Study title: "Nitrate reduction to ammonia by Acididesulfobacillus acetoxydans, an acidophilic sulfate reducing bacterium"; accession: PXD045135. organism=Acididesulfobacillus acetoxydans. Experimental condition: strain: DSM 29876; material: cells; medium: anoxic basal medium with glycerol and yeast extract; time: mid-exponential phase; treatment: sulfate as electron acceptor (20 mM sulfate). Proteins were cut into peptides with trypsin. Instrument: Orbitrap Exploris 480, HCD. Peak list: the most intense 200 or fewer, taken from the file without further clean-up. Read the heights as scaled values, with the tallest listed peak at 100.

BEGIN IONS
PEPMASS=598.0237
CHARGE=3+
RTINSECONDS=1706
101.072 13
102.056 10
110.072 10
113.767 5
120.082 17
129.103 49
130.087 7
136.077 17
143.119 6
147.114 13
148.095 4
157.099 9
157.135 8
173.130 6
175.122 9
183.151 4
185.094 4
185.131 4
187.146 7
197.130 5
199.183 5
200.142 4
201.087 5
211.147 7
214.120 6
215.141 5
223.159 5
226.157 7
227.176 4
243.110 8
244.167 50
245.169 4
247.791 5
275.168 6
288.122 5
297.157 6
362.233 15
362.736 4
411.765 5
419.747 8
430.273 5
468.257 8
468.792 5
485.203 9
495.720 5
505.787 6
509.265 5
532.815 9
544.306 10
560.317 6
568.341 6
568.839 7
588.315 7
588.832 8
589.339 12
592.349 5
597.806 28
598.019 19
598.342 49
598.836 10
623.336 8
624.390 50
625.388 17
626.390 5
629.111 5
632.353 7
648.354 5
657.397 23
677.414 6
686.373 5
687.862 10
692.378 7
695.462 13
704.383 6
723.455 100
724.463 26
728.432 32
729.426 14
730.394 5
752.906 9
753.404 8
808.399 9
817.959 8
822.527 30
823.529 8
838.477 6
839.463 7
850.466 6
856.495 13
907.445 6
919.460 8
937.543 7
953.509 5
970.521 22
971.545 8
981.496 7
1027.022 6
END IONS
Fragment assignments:
101.072 imm Q
120.082 b2-NH3 2+
129.103 y1-H2O
130.087 y1-NH3
147.114 y1
157.099 PS-CO internal
183.151 IP-CO internal
185.094 PS internal
185.131 b3 2+
197.130 VP internal
211.147 IP internal
214.120 VN internal
226.157 y2-H2O
243.110 NQ internal
244.167 y2
245.169 y2 isotope
362.233 b7 2+
362.736 b7 2+ isotope
411.765 b8 2+
419.747 y8-H2O 2+
430.273 y4
468.792 b9 2+
532.815 b10 2+
544.306 y5
568.341 b11 2+
568.839 b11 2+ isotope
592.349 p-NH3 3+
598.019 p 3+
624.390 b6
625.388 b6 isotope
626.390 b6 2nd isotope
657.397 y6
695.462 a7
723.455 b7
724.463 b7 isotope
728.432 y7
822.527 b8
823.529 b8 isotope
838.477 y8-H2O
839.463 y8-NH3
856.495 y8
953.509 y9-NH3
970.521 y9
Best candidate: VRIPSAVVNQALNSVPK 0.99
Theoretical neutral mass: 1791.0367 Da
Bonds covered: 11 of 16
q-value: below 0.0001
Organism: Acididesulfobacillus acetoxydans